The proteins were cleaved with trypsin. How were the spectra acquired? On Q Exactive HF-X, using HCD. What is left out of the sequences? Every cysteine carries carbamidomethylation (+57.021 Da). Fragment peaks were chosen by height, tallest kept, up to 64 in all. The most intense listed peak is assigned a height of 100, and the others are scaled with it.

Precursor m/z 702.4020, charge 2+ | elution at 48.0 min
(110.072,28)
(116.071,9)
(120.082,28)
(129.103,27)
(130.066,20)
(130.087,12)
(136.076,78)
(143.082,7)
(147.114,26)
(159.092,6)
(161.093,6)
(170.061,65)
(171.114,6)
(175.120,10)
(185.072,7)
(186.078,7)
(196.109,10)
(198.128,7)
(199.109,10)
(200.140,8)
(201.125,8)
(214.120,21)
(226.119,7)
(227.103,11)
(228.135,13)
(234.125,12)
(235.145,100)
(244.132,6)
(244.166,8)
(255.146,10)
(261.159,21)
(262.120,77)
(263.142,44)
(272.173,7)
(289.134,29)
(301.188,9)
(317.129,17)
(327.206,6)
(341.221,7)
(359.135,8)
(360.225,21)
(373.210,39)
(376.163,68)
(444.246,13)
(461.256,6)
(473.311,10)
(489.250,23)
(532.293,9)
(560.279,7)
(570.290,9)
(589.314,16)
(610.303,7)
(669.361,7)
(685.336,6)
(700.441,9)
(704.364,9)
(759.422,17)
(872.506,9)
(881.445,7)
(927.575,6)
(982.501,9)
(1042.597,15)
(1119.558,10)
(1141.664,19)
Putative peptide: YVVDNLNLIVNK, probability 0.99
Molecular formula: C64H106N16O19
Theoretical neutral mass: 1402.7820 Da
Intensity explained: 36%
Backbone bonds with an ion: 8 of 11
Measured neutral mass: 1402.789 Da
Order taken from the database: Y1-V2, N5-L6, N7-L8
Interpreted peaks: y1-H2O at 129.10; y1-NH3 at 130.09; imm(Y) at 136.08; y1 at 147.11; a2 at 235.15; y2-NH3 at 244.13; y2 at 261.16; b2 at 263.14; int. IVN at 327.21; int. LNL at 341.22; y3 at 360.23; y4 at 473.31; y6 at 700.44; b6 at 704.36; y8 at 927.58; y9 at 1042.60; y10 at 1141.66